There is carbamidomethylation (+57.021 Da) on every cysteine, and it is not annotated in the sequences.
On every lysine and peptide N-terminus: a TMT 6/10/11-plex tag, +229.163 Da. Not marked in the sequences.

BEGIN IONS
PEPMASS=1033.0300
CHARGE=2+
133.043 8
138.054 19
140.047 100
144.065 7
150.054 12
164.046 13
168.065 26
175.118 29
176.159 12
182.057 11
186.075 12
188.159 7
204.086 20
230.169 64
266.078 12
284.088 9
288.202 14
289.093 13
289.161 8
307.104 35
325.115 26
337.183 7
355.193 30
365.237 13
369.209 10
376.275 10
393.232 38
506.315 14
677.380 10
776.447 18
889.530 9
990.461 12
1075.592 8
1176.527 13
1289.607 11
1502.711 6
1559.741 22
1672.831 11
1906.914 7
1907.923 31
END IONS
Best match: YIGGGVIGEGCVQEEIR - 99%
Formula: C86[13C]4H146N23[15N]O29S
Calculated monoisotopic mass: 2064.0513 Da
Precursor mass error: -2.8 ppm
Backbone bonds with an ion: 9 of 16
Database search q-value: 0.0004
Protein match: poly(ADP-ribose) glycohydrolase (NEMVEDRAFT_v1g105511, A7S5I8)
Protein's organism: Nematostella vectensis
Order not fixed by the main ion series: G8-E9, G10-E15
Interpreted peaks: immonium C(cam) 133.043 | y_1 175.118 | whole tag 230.169 | y_2 288.202 | a_1 365.237 | b_1 393.232 | b_2 506.315 | b_5 677.380 | b_6 776.447 | b_7 889.530 | y_8 990.461 | b_9 1075.592 | y_10 1176.527 | y_11 1289.607 | y_14 1502.711 | y_15 1559.741 | y_16 1672.831

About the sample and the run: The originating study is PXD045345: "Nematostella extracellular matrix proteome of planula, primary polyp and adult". The sample was prepared from Nematostella vectensis. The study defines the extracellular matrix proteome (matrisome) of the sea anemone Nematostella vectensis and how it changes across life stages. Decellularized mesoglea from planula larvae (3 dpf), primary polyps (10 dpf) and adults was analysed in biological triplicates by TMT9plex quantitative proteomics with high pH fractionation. Experimental condition: material: decellularized mesoglea (extracellular matrix). Digest: trypsin. MS used: Q Exactive.